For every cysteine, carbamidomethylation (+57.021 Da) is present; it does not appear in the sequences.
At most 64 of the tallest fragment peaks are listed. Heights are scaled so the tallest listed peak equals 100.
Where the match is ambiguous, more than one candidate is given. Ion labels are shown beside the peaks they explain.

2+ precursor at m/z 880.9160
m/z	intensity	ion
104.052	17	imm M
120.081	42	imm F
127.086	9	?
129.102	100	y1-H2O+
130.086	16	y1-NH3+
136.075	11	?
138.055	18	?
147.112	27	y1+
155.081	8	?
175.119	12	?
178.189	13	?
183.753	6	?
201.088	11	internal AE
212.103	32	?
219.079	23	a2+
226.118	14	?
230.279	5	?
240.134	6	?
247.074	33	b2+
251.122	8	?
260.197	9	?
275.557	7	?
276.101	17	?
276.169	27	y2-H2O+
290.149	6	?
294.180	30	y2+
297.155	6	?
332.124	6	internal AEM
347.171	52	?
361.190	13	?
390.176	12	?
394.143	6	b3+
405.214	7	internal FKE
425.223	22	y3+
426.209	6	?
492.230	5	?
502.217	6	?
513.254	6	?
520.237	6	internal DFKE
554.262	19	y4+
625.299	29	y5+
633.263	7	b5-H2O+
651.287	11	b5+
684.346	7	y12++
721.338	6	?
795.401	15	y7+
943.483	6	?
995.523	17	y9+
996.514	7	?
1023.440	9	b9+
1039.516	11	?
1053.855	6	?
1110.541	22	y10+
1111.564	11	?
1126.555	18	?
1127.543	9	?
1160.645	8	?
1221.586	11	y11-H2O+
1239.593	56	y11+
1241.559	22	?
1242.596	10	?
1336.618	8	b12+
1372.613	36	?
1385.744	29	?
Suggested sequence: MDFKEDLSGIAEMFK
Estimated confidence: high
Theoretical neutral mass: 1759.8161 Da
Bond coverage: 12 of 14
Measured neutral mass: 1759.817 Da
Order not shown by the fragments: M1-D2, L7-S8

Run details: Protease: trypsin. Mass spectrometer: Orbitrap Fusion Lumos.